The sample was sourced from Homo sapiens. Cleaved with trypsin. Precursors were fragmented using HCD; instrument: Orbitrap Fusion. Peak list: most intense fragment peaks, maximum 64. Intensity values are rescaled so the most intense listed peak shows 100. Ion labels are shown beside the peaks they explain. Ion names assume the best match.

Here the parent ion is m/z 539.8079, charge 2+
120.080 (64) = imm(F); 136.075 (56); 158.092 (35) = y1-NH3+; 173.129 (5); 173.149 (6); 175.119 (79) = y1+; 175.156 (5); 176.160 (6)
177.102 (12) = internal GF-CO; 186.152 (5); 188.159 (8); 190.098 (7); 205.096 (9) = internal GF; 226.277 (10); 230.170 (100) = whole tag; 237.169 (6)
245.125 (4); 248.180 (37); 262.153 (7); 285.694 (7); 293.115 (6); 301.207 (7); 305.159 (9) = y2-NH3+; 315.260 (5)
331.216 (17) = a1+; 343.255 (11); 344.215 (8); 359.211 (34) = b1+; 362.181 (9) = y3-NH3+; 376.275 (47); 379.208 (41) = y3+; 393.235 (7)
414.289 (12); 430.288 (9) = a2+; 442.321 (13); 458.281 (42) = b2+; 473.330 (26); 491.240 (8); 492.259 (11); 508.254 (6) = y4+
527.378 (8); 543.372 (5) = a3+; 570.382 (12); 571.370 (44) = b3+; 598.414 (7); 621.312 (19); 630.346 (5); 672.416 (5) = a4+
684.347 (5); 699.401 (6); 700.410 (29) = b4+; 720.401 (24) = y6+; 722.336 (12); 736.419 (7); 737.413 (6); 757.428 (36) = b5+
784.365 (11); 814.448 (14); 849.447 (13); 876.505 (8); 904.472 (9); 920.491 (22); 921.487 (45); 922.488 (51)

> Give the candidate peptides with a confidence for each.
1) (+229.16)-EVLEGFR (98%)

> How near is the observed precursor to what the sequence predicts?
-0.8 ppm, based on a calculated m/z of 539.8084.

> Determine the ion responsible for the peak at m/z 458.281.
m/z 458.281 is labelled b2+, which refers to the first 2 residues (EV), charge 1+.